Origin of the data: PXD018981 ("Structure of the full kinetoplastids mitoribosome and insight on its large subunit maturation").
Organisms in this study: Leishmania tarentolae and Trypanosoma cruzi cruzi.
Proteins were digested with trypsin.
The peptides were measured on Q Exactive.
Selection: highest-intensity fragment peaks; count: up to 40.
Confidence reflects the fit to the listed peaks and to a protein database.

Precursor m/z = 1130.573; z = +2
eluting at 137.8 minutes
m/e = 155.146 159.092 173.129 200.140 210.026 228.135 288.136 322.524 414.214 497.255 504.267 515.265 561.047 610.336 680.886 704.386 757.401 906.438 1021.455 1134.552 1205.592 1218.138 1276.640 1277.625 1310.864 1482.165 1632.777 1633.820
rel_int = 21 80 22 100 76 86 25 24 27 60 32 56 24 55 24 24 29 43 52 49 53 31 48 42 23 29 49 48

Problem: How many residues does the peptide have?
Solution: 20 residues.

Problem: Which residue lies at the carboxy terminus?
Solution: Lysine (K)

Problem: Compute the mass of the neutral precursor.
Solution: Using (m/z − 1.00728) × 2, the mass is 2259.131 Da.

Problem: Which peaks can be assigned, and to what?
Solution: 504.267 [y4] | 704.386 [y6] | 906.438 [y8] | 1021.455 [y9] | 1134.552 [y10] | 1205.592 [y11] | 1276.640 [y12] | 1632.777 [y15] | 228.135 [b2] | 414.214 [b3] | 515.265 [b4] | 757.401 [b6] | 497.255 [b4-H2O] | 610.336 [b5-H2O] | 200.140 [a2] | 288.136 [WT internal] | 159.092 [Imm-W]

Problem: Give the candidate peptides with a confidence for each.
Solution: NIWTIEQVAALDSDTVDELK (confidence 99%)

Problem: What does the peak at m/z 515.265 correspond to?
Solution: Peak m/z 515.265 -> b4: the first 4 residues (NIWT), charge 1+.

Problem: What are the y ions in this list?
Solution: y4, y6, y8, y9, y10, y11, y12 and y15.

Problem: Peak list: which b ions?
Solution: b2, b3, b4 and b6.